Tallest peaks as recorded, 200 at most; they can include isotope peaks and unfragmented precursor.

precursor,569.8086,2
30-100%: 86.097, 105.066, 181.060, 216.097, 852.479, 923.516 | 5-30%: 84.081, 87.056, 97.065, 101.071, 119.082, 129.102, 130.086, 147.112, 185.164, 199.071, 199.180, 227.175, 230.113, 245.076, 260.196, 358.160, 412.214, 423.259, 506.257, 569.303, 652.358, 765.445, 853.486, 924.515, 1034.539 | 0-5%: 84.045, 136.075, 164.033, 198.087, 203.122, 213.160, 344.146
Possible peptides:
  SQASLTQYLK - secure
Mods: none
Elemental formula: C50H83N13O17
Calculated monoisotopic mass: 1137.6030 Da
Error: -0.3 ppm
Source protein: Extradiol ring-cleavage dioxygenase class III enzyme subunit B domain-containing protein (CHLRE_09g408600v5, A0A2K3DFG1)
Protein positions: 33-42
Organism: Chlamydomonas reinhardtii
Peak identities:
216.10,b2
923.52,y8
86.10,imm. L/I
852.48,y7
652.36,y5
765.45,y6
423.26,y3
147.11,y1
924.52,y8 M+1
129.10,y1-H2O
230.11,internal TQ
260.20,y2
199.07,b2-NH3
506.26,internal LTQY
853.49,y7 M+1
130.09,y1-NH3
84.08,imm. K-NH3
101.07,imm. Q
1034.54,y9-NH3
136.08,imm. Y
84.05,imm. Q-NH3
198.09,b2-H2O

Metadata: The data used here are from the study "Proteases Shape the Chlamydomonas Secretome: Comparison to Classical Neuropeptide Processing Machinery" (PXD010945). Material from Chlamydomonas reinhardtii was analysed. The sample: material: soluble secretome of mating gametes; extract: SDS-PAGE gel slice, tryptic digest. The digesting enzyme was trypsin. Data acquired on Orbitrap Fusion.